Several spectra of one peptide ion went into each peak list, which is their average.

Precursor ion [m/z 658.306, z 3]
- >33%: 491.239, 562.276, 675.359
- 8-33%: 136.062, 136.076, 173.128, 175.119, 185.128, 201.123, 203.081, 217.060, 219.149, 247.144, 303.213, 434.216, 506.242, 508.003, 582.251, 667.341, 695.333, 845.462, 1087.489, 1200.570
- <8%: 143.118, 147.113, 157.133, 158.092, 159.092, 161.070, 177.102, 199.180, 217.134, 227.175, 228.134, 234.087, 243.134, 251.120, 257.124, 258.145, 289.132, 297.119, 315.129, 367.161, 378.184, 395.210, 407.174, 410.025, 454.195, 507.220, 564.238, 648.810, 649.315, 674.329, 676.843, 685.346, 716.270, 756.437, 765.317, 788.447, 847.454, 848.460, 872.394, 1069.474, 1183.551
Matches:
#1 VFMQPAS[Phospho]EGTGIIAGGAMR (confidence 75%)
#2 VFMQPASEGT[Phospho]GIIAGGAMR (confidence 20%)
Organism: Escherichia coli
Peak identities for the first candidate: 175.119 [y1] | 434.216 [y4] | 491.239 [y5] | 562.276 [y6] | 675.359 [y7] | 788.447 [y8] | 845.462 [y9] | 247.144 [b2] | 378.184 [b3] | 506.242 [b4] | 674.329 [b6] | 158.092 [y1-NH3] | 289.132 [y2-NH3] | 685.346 [y15-H3PO4(2+)] | 872.394 [b8-H3PO4] | 1087.489 [b11-H3PO4] | 1200.570 [b12-H3PO4] | 219.149 [a2] | 157.133 [int. IA-CO] | 185.128 [int. IA] | 199.180 [int. II-CO] | 203.081 [int. AM] | 227.175 [int. II] | 257.124 [int. AGGA] | 407.174 [int. FMQ]

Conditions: This sample is of Escherichia coli origin. Fragmented using HCD.